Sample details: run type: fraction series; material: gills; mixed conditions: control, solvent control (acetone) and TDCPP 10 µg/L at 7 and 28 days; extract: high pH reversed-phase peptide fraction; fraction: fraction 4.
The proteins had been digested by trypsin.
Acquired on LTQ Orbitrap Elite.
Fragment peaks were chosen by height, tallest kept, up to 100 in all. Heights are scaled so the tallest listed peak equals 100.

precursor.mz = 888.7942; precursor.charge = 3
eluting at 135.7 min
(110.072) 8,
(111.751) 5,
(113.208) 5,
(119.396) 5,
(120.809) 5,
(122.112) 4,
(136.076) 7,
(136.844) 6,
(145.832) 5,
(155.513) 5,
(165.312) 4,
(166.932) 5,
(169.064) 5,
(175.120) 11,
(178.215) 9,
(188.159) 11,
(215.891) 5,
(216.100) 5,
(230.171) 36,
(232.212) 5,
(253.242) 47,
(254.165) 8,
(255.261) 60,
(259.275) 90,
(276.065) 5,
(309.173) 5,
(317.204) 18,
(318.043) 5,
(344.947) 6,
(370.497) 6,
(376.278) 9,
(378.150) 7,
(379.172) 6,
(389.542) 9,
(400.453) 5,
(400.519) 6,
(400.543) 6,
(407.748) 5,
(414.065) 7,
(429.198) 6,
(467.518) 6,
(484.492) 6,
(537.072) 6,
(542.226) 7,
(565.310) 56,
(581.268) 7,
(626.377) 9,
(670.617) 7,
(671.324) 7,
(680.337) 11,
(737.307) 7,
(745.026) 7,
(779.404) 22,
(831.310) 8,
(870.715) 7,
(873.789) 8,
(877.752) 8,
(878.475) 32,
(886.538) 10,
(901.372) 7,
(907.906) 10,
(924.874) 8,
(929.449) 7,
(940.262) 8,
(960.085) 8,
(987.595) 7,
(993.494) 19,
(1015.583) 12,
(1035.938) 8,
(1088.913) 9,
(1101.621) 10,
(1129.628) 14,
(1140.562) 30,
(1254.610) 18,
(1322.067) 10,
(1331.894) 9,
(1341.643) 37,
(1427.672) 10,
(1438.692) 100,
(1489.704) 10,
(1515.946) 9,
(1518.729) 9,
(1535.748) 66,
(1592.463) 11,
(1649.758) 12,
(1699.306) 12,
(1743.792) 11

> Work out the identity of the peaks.
y1 175.120, y4 565.310, y5 680.337, y6 779.404, y7 878.475, y8 993.494, y9 1140.562, y10 1254.610, y11 1341.643, y11++ 671.324, y12 1438.692, y13 1535.748, b1 317.204, b4 886.538, b5 1015.583, b6 1129.628, y13-NH3 1518.729, internal DVVD 429.198, imm Y 136.076, tag ion 230.171

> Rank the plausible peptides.
#1 [TMT6plex]-SPK[TMT6plex]DENPPSNFDVVDLYNR (confidence 99%)

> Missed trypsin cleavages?
missed=1; after K3.

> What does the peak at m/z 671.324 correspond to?
The ion at m/z 671.324 is y11++, corresponding to the last 11 residues (SNFDVVDLYNR), charge 2+.

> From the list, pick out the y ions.
y1, y4, y5, y6, y7, y8, y9, y10, y11, y12 and y13.